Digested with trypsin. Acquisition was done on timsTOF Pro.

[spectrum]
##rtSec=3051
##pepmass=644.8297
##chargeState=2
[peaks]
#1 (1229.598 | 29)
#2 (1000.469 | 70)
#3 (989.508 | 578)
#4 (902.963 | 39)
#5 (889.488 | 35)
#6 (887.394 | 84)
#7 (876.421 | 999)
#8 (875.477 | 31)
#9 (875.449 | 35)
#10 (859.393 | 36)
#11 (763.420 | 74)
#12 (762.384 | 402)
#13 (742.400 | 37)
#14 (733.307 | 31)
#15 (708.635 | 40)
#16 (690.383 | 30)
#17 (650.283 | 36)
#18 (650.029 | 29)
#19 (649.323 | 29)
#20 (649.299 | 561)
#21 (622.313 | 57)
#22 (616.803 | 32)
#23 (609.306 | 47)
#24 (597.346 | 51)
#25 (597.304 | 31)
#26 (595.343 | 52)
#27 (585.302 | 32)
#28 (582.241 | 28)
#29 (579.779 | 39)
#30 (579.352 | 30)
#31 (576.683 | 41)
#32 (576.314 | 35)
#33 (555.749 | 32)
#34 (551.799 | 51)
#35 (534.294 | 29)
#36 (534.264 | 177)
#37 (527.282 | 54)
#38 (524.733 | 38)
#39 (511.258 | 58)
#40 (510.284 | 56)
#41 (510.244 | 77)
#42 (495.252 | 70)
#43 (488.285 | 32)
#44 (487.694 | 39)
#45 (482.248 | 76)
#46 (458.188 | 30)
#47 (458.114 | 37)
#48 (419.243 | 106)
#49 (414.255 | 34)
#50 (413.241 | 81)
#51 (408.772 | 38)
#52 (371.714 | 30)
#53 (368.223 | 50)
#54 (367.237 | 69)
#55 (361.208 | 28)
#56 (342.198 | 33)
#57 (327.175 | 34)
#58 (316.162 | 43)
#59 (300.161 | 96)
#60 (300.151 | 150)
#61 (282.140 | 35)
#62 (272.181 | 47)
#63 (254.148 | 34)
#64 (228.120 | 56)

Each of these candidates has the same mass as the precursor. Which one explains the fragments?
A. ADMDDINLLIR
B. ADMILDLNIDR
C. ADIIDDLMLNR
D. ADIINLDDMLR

Best fit: D
Count of matched b and y ions: 2 for A, 2 for B, 7 for C and 12 for D.

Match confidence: 0.99
Annotation:
282.140,b3-H2O+
300.151,b3+
413.241,b4+
419.243,y3+
458.188,internal NLDD
495.252,y8++
527.282,b5+
534.264,y4+
551.799,y9++
609.306,y10++
649.299,y5+
762.384,y6+
859.393,y7-NH3+
876.421,y7+
989.508,y8+